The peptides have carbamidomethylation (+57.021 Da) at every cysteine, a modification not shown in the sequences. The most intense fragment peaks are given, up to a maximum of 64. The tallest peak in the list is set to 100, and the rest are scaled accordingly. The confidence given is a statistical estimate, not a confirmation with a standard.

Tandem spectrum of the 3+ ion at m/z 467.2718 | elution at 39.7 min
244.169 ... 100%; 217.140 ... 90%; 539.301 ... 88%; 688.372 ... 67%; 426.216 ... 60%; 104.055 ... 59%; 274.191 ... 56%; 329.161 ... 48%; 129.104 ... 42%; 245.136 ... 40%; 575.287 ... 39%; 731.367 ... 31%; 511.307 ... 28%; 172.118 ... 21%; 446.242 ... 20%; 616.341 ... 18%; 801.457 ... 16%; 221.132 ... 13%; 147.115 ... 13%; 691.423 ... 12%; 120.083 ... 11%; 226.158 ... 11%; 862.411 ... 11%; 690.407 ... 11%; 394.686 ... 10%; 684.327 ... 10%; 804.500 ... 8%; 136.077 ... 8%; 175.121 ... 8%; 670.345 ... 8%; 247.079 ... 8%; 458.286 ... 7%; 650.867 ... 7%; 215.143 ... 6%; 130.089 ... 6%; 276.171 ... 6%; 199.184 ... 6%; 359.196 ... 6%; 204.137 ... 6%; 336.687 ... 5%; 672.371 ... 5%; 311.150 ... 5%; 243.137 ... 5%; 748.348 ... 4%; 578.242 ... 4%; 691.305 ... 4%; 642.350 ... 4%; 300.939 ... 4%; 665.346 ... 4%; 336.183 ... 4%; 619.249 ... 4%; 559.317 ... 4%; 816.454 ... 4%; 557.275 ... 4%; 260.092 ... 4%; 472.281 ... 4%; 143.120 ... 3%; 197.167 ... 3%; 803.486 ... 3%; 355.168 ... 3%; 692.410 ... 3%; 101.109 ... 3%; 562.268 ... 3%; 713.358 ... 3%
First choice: VGAEVKDGDLLVGK
P(correct): 90%
Competing matches: none
Mods: none
Chemical formula: C61H106N16O21
Monoisotopic mass: 1398.7718 Da
Intensity explained: 7%
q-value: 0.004
Organism: Brochothrix thermosphacta
Peak assignments:
129.104 a2
130.089 y1-NH3
147.115 y1
204.137 y2
642.350 y13-NH3++
650.867 y13++
816.454 y8

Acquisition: Digestion enzyme: trypsin. The fragmentation method was HCD, and the measurements were made on Q Exactive HF-X.